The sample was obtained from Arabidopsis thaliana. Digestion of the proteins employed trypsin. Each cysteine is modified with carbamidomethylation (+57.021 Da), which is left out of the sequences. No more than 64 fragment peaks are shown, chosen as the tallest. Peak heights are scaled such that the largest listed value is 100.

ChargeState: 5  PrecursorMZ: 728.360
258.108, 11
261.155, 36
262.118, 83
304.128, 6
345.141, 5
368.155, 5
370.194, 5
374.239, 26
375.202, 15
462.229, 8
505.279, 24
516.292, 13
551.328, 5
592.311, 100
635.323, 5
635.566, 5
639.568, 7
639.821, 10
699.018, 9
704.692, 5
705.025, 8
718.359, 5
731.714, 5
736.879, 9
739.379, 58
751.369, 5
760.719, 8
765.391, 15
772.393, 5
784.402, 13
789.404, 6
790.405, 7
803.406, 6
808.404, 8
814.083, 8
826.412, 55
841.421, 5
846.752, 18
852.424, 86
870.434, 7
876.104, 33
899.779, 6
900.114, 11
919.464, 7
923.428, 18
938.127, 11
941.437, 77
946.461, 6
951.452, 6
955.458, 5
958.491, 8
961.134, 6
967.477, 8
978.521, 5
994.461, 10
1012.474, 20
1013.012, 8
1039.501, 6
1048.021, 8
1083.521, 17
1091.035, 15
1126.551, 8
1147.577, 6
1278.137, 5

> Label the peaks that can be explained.
- 261.155: y2 +NK
- 374.239: y3 +L
- 505.279: y4 +M
- 592.311: y5 +S
- 739.379: y6 +F
- 370.194: y6^2
- 826.412: y7 +S
- 941.437: y8 +D
- 1012.474: y9 +A
- 262.118: b2 +FN
- 375.202: b3 +L
- 462.229: b4 +S
- 946.461: b8
- 1083.521: b9 +H
- 1013.012: b19^2
- 704.692: b20^3 +S
- 790.405: b23^3 +VSA
- 814.083: b24^3 +A
- 1278.137: b25^2 +D
- 852.424: b25^3
- 876.104: b26^3 +A
- 899.779: b27^3 +A
- 938.127: b28^3 +D
- 1126.551: b33^3
- 808.404: y7-H2O
- 923.428: y8-H2O
- 994.461: y9-H2O
- 1048.021: b20-NH3^2
- 258.108: internal AAD
- 345.141: internal SAAD
- 705.025: b20^3+i
- 900.114: b27^3+i

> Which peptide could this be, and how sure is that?
#1 FNLSQQIDHPGPPKGASLHSVSAADAADSFSMLNK (prob. 0.99)

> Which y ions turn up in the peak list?
y2, y3, y4, y5, y6, y7, y8 and y9.

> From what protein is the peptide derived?
UTP:RNA uridylyltransferase 1 (URT1, O64642), residues 304 to 338 (shared; other genes: 3).

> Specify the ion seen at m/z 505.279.
m/z 505.279 represents y4, namely the last 4 residues (MLNK), charge 1+.